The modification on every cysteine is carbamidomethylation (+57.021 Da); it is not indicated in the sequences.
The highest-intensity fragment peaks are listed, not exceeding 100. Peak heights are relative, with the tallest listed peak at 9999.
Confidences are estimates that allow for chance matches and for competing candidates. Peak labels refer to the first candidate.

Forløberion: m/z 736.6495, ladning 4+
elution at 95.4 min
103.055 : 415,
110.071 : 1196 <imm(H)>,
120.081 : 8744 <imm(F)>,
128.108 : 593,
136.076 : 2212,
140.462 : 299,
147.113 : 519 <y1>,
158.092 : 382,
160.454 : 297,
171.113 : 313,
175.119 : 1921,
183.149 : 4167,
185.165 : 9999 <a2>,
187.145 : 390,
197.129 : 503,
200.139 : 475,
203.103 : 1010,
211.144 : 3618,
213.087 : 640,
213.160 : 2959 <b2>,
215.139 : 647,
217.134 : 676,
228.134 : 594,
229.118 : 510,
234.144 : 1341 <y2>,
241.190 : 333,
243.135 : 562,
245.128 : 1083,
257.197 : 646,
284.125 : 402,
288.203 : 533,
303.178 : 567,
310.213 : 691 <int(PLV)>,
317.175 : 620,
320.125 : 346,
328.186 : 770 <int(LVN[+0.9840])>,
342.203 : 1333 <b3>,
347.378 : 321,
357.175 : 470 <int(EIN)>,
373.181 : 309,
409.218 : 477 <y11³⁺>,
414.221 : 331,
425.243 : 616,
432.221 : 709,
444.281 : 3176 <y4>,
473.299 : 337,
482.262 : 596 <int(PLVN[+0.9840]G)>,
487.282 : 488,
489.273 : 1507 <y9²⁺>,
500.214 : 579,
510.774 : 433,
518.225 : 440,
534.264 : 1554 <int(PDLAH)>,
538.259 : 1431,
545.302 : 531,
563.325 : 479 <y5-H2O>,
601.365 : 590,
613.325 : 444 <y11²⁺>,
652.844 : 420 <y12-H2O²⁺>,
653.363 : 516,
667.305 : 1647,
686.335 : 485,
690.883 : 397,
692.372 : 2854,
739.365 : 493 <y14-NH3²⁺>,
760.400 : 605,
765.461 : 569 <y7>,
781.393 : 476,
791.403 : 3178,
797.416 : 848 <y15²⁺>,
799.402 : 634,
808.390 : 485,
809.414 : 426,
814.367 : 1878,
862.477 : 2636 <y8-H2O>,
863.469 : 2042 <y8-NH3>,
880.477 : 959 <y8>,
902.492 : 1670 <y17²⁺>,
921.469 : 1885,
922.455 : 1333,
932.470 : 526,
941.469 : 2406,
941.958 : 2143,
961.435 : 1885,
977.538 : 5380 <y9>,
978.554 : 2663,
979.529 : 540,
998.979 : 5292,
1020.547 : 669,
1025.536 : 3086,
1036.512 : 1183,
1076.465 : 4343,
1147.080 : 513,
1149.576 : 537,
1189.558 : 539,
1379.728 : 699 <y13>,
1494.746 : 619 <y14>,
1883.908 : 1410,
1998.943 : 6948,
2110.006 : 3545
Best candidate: VIEINLDTLEPLVN[+0.9840]GPFTPDLAHPISK
Reliability: very strong, 98%
Modified residues: deamidation on N14; Chemical formula: C135H215N31O42; Precursor error: +1.6 ppm; Intensity explained: 38%; Backbone bonds with an ion: 13 of 26; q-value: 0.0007; Measured neutral mass: 2942.569 Da

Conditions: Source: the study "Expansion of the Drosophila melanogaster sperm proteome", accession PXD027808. The sample is from Drosophila melanogaster. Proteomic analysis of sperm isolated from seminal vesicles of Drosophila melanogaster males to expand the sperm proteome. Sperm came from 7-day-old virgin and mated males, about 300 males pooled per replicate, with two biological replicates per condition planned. Conditions of this sample: strain: w1118; material: sperm from seminal vesicles; time: 7 days old; medium: cornmeal medium. For digestion, trypsin was used. Acquisition was done on Q Exactive.